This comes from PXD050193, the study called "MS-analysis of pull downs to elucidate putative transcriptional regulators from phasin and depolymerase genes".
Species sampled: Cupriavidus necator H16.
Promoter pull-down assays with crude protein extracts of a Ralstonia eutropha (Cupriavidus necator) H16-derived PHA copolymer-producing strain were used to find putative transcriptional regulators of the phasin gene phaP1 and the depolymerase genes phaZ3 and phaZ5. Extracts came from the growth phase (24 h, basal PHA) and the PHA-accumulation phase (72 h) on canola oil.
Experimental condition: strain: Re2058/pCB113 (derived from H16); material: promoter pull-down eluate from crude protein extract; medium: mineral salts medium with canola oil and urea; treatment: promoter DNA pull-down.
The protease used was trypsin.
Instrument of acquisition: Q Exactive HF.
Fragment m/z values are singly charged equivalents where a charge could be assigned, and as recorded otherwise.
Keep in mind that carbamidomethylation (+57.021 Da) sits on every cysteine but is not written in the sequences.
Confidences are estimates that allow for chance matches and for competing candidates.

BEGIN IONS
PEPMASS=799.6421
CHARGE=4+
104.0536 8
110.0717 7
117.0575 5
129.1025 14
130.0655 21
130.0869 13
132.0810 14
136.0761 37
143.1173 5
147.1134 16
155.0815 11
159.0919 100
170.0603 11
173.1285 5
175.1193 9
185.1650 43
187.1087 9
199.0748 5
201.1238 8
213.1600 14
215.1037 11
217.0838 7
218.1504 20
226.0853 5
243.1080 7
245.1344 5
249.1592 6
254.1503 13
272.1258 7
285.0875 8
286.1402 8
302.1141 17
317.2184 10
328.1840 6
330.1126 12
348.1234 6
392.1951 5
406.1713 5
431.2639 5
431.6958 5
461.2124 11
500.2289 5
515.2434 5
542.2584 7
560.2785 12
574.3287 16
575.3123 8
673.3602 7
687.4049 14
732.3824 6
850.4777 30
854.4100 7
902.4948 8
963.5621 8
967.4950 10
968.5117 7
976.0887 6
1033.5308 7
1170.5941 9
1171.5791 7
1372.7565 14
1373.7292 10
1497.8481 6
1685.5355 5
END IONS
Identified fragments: y1 +K = 147.1134; y2 +A = 218.1504; y3 +V = 317.2184; y4 +N = 431.2639; y7 +TAE = 732.3824; y9 +GI = 902.4948; y10 +M = 1033.5308; y11 +H = 1170.5941; b2 +LV = 213.1600; b3 +D = 328.1840; b5 +TM = 560.2785; b6 +I = 673.3602; y1-H2O = 129.1025; y1-NH3 = 130.0869; y2-NH3 = 201.1238; b5-H2O = 542.2584; a2 = 185.1650; internal VD-CO = 187.1087; internal VD = 215.1037; internal DT = 217.0838; internal NQ = 243.1080; internal MI = 245.1344; internal VDG = 272.1258; internal DGL = 286.1402; internal WD = 302.1141; internal DTM-H2O = 330.1126; internal DTM = 348.1234; internal YNQ = 406.1713; immonium M = 104.0536; immonium H = 110.0717; immonium Y = 136.0761; immonium W = 159.0919
Proposed sequence: LVDTMIVDGLWDVYNQYHMGITAENVAK
Estimated probability: 45%
Not ruled out: LVDTMLVDGLWDVYNQYHMGITAENVAK (45%)
The I/L forms fit the peaks equally well.
Precursor neutral mass: 3194.539 Da